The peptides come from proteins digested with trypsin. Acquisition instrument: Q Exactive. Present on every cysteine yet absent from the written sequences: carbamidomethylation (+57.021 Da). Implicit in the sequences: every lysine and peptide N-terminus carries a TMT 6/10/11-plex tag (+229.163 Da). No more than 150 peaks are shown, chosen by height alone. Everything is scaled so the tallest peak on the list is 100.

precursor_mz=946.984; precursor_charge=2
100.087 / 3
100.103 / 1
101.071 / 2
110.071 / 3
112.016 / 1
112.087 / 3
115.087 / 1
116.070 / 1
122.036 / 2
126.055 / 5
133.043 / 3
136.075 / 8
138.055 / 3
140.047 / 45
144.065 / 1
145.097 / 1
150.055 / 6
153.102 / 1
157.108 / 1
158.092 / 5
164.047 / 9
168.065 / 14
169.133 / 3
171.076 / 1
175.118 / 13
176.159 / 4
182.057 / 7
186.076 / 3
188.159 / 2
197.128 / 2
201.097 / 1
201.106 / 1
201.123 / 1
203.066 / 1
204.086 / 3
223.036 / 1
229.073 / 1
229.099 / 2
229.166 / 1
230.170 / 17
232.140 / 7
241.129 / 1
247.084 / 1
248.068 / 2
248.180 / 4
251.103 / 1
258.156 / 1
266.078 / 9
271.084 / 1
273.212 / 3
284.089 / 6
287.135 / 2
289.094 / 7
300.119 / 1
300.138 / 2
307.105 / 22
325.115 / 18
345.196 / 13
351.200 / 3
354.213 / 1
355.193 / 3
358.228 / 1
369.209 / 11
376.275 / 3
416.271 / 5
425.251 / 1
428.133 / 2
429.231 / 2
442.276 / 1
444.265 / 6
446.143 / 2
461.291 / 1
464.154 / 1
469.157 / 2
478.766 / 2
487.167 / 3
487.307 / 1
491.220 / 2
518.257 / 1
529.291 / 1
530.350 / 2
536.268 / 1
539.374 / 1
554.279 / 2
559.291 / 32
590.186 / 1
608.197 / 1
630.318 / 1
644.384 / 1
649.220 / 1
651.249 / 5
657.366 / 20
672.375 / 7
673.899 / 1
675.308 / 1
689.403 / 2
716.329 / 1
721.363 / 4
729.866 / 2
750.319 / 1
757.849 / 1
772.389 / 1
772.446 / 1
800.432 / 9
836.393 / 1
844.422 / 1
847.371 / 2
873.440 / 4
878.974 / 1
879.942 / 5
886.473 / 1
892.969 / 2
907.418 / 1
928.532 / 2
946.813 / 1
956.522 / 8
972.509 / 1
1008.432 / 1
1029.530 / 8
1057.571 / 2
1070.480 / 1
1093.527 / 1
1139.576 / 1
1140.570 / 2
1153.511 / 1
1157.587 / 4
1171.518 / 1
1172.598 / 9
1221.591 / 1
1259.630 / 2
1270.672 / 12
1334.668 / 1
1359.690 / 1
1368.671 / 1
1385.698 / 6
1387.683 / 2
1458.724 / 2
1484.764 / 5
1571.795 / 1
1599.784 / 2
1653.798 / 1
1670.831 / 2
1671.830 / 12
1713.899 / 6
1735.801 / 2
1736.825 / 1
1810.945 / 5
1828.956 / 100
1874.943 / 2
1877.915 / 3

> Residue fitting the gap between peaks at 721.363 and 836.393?
A gap of 115.030 fits aspartate (D), residue mass 115.027.

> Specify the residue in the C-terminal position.
Arginine, written R.

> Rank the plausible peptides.
1. DVDLQGVTDSQALM[Oxidation]R: 0.99

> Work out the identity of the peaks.
101.071 (Q immonium); 112.087 (R-NH3 immonium); 157.108 (y1-H2O); 158.092 (y1-NH3); 175.118 (y1); 230.170 (whole tag); 258.156 (y2-CH4SO); 345.196 (b1); 416.271 (a2); 442.276 (y4-CH4SO); 444.265 (b2); 559.291 (b3); 644.384 (a4); 657.366 (y6-CH4SO); 672.375 (b4); 721.363 (y6); 772.389 (y7-CH4SO); 800.432 (b5); 836.393 (y7); 873.440 (y8-CH4SO); 928.532 (a7); 956.522 (b7); 972.509 (y9-CH4SO); 1029.530 (y10-CH4SO); 1057.571 (b8); 1093.527 (y10); 1157.587 (y11-CH4SO); 1172.598 (b9); 1221.591 (y11); 1259.630 (b10); 1270.672 (y12-CH4SO); 1334.668 (y12); 1359.690 (a11); 1385.698 (y13-CH4SO); 1387.683 (b11); 1458.724 (b12); 1484.764 (y14-CH4SO); 1571.795 (b13)

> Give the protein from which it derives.
ER membrane protein complex subunit 3 (NEMVEDRAFT_v1g235732, A7SNP4), residues 41 to 55.